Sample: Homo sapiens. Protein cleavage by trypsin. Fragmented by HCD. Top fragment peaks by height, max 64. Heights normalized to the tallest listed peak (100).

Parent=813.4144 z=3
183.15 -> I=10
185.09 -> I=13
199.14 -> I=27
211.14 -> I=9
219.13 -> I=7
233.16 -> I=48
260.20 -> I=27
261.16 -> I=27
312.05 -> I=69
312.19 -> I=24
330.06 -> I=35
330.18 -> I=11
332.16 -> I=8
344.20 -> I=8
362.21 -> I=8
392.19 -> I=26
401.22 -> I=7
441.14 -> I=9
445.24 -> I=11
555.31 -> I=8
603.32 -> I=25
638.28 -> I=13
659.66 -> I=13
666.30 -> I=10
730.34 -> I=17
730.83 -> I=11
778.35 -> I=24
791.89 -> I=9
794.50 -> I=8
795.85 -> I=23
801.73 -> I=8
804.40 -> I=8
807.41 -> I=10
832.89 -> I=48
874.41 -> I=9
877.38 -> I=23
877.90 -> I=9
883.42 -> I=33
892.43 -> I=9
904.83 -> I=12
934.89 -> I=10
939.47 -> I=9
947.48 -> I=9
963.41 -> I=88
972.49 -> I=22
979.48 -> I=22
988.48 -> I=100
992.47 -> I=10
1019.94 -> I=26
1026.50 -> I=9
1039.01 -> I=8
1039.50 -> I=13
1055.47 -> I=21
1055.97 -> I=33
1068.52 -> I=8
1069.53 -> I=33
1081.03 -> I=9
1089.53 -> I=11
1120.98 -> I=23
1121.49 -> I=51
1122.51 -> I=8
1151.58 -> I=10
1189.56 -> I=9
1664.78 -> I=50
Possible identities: {"IFTTPLTPSQYYSGSKYEDLK": "90%"}
Calculated monoisotopic mass: 2437.2053 Da
Error: +6.6 ppm
Cleavages seen: 9 of 20
From protein: Centromere protein F (CENPF, P49454)
Location: 148-168
Organism: Homo sapiens
Stretches of unproven order: I1-F2, P5-L6, P8-Y11, G14-D19, L20-K21
Peak identities:
183.15 -> I=10 = unassigned
185.09 -> I=13 = unassigned
199.14 -> I=27 = unassigned
211.14 -> I=9 = unassigned
219.13 -> I=7 = unassigned
233.16 -> I=48 = a2
260.20 -> I=27 = y2
261.16 -> I=27 = b2
312.05 -> I=69 = unassigned
312.19 -> I=24 = int TPL
330.06 -> I=35 = unassigned
330.18 -> I=11 = unassigned
332.16 -> I=8 = unassigned
344.20 -> I=8 = b3-H2O
362.21 -> I=8 = b3
392.19 -> I=26 = unassigned
401.22 -> I=7 = unassigned
441.14 -> I=9 = unassigned
445.24 -> I=11 = b4-H2O
555.31 -> I=8 = unassigned
603.32 -> I=25 = unassigned
638.28 -> I=13 = unassigned
659.66 -> I=13 = unassigned
666.30 -> I=10 = unassigned
730.34 -> I=17 = unassigned
730.83 -> I=11 = unassigned
778.35 -> I=24 = unassigned
791.89 -> I=9 = unassigned
794.50 -> I=8 = unassigned
795.85 -> I=23 = unassigned
801.73 -> I=8 = unassigned
804.40 -> I=8 = unassigned
807.41 -> I=10 = precursor-H2O^3
832.89 -> I=48 = y14^2
874.41 -> I=9 = y15-H2O^2
877.38 -> I=23 = unassigned
877.90 -> I=9 = unassigned
883.42 -> I=33 = y15^2
892.43 -> I=9 = unassigned
904.83 -> I=12 = unassigned
934.89 -> I=10 = unassigned
939.47 -> I=9 = y8
947.48 -> I=9 = unassigned
963.41 -> I=88 = unassigned
972.49 -> I=22 = unassigned
979.48 -> I=22 = y17-H2O^2
988.48 -> I=100 = y17^2
992.47 -> I=10 = unassigned
1019.94 -> I=26 = unassigned
1026.50 -> I=9 = y9
1039.01 -> I=8 = y18^2
1039.50 -> I=13 = y18^2 isotope
1055.47 -> I=21 = unassigned
1055.97 -> I=33 = unassigned
1068.52 -> I=8 = unassigned
1069.53 -> I=33 = unassigned
1081.03 -> I=9 = unassigned
1089.53 -> I=11 = y19^2
1120.98 -> I=23 = unassigned
1121.49 -> I=51 = unassigned
1122.51 -> I=8 = unassigned
1151.58 -> I=10 = unassigned
1189.56 -> I=9 = y10
1664.78 -> I=50 = y14